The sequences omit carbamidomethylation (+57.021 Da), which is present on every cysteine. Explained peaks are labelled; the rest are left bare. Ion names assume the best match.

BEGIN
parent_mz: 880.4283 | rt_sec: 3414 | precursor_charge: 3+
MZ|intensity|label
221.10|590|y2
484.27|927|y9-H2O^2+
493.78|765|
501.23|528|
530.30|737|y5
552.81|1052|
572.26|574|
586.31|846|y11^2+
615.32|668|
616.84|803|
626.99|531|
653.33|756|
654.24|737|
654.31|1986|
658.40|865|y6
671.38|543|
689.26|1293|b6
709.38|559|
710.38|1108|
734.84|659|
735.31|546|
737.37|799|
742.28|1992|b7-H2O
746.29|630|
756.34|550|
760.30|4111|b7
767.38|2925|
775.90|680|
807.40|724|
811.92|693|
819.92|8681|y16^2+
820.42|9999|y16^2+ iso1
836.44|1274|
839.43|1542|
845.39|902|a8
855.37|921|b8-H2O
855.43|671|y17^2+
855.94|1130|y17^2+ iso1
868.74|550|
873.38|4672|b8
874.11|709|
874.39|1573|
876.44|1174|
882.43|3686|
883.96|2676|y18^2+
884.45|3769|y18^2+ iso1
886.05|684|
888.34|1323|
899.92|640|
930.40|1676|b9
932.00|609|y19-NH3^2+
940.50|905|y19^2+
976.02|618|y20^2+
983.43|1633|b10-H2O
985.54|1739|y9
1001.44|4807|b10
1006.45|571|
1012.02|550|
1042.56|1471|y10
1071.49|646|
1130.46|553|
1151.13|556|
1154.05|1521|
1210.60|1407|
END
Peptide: EEETEAAIGAPPTATEGPETKPVLMA
Estimated probability: 0.90
Other possibilities: -
Modified residues: none; Elemental formula: C113H183N27O43S; Calculated monoisotopic mass: 2638.2684 Da; Precursor error: -2.0 ppm; Bond coverage: 11 of 25; Protein: Transcription intermediary factor 1-beta (TRIM28, Q13263); Taxon: Homo sapiens; Neutral mass: 2638.263 Da; Specificity: one end was not made by the enzyme

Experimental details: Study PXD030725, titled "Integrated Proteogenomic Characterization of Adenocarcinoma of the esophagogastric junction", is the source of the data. The sample was taken from Homo sapiens. Sample details: material: esophagogastric junction tissue. Enzyme used for proteolysis: trypsin. Measured on autoflex.